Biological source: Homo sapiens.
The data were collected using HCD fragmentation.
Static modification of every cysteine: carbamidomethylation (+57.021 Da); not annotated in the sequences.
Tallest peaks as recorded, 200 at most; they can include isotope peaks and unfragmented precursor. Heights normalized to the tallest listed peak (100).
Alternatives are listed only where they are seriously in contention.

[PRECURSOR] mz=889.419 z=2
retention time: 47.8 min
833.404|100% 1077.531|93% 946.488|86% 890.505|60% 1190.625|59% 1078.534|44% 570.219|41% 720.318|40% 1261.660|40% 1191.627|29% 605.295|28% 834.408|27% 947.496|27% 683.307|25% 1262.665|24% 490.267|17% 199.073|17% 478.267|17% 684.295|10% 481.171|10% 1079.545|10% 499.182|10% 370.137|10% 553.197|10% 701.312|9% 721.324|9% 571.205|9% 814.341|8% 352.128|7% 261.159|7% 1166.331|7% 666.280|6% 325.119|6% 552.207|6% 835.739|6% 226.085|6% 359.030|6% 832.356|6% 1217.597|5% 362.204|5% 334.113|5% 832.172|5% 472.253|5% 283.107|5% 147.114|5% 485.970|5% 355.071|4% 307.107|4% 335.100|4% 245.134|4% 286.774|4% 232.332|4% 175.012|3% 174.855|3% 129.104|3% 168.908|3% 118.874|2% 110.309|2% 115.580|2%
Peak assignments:
m/z 129.104: y1-H2O
m/z 147.114: y1
m/z 226.085: b2-H2O
m/z 245.134: internal LM
m/z 261.159: y2
m/z 283.107: b3-H2O
m/z 362.204: y3
m/z 370.137: b4-H2O
m/z 472.253: y4-H2O
m/z 490.267: y4
m/z 499.182: b5-H2O
m/z 570.219: b6-H2O
m/z 571.205: b6-NH3
m/z 605.295: y5
m/z 683.307: b7-H2O
m/z 684.295: b7-NH3
m/z 701.312: b7
m/z 720.318: y6
m/z 721.324: y6 M+1
m/z 814.341: b8-H2O
m/z 832.356: b8
m/z 833.404: y7
m/z 834.408: y7 M+1
m/z 946.488: y8
m/z 947.496: y8 M+1
m/z 1077.531: y9
m/z 1078.534: y9 M+1
m/z 1079.545: y9 M+2
m/z 1190.625: y10
m/z 1191.627: y10 M+1
m/z 1261.660: y11
m/z 1262.665: y11 M+1
Call: ENGSEALMILDDQTNK - 0.99
Modifications: none
Chemical formula: C72H120N20O30S
Calculated mass: 1776.8200 Da
Precursor neutral mass: 1776.823 Da
Residues whose order the peaks leave open: E1-E5